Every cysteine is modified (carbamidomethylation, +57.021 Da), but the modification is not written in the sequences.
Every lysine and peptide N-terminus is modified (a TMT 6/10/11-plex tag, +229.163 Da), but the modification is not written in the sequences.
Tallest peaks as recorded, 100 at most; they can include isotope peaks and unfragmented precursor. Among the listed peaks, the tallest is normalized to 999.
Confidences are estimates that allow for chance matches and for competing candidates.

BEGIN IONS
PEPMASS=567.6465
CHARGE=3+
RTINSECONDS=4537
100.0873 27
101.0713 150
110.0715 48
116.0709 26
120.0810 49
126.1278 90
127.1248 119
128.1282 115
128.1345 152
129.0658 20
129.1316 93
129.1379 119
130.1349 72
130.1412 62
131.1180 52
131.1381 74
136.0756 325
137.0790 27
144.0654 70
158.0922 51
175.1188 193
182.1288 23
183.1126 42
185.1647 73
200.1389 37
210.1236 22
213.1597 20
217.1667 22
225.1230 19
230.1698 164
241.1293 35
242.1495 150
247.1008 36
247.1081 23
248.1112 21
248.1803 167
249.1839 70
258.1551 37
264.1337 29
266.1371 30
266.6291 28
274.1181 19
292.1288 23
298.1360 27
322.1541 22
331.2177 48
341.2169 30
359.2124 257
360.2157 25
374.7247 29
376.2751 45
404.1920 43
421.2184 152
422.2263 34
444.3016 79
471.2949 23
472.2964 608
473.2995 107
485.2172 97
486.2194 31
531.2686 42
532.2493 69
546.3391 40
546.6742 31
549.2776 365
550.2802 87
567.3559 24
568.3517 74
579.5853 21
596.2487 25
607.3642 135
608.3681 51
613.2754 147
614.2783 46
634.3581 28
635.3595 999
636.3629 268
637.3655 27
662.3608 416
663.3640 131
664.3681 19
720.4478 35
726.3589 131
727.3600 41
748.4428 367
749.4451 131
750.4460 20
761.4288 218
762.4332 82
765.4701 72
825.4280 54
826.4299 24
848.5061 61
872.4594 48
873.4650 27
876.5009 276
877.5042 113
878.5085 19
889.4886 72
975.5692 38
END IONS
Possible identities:
  ELYLQVIQYM(ox)R | 99%
Modifications: oxidation on M10; Elemental formula: C75[13C]4H126N17[15N]O21S; Calculated mass: 1699.9170 Da; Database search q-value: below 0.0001; Observed mass: 1699.918 Da; Residues the ladder does not order: none
Peak labels: 101.0713 -> immonium Q | 126.1278 -> reporter ion | 127.1248 -> reporter ion | 128.1282 -> reporter ion | 128.1345 -> reporter ion | 129.1316 -> reporter ion | 129.1379 -> reporter ion | 130.1349 -> reporter ion | 130.1412 -> reporter ion | 131.1381 -> reporter ion | 136.0756 -> immonium Y | 137.0790 -> immonium Y iso1 | 158.0922 -> y1-NH3 | 175.1188 -> y1 | 185.1647 -> internal VI-CO | 213.1597 -> internal VI | 230.1698 -> cleaved tag | 242.1495 -> internal LQ | 258.1551 -> y2-CH4SO | 264.1337 -> internal QY-CO | 292.1288 -> internal QY | 322.1541 -> y2 | 331.2177 -> a1 | 341.2169 -> internal LQV | 359.2124 -> b1 | 360.2157 -> b1 iso1 | 421.2184 -> y3-CH4SO | 444.3016 -> a2 | 472.2964 -> b2 | 473.2995 -> b2 iso1 | 485.2172 -> y3 | 486.2194 -> y3 iso1 | 549.2776 -> y4-CH4SO | 550.2802 -> y4-CH4SO iso1 | 596.2487 -> y4-NH3 | 607.3642 -> a3 | 608.3681 -> a3 iso1 | 613.2754 -> y4 | 614.2783 -> y4 iso1 | 635.3595 -> b3 | 636.3629 -> b3 iso1 | 637.3655 -> b3 iso2 | 662.3608 -> y5-CH4SO | 663.3640 -> y5-CH4SO iso1 | 664.3681 -> y5-CH4SO iso2 | 720.4478 -> a4 | 726.3589 -> y5 | 727.3600 -> y5 iso1 | 748.4428 -> b4 | 749.4451 -> b4 iso1 | 750.4460 -> b4 iso2 | 761.4288 -> y6-CH4SO | 762.4332 -> y6-CH4SO iso1 | 825.4280 -> y6 | 826.4299 -> y6 iso1 | 848.5061 -> a5 | 876.5009 -> b5 | 877.5042 -> b5 iso1 | 878.5085 -> b5 iso2 | 889.4886 -> y7-CH4SO | 975.5692 -> b6

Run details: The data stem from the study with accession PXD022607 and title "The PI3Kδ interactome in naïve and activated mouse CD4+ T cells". Sampled organism(s): Mus musculus. Conditions of this sample: material: CD4+ T cell blasts; extract: streptavidin affinity purification; mixed: p110δ-AviTag vs control pull-down, unstimulated vs TCR-stimulated. Digest: trypsin. How were the spectra acquired? On Q Exactive Plus, using HCD.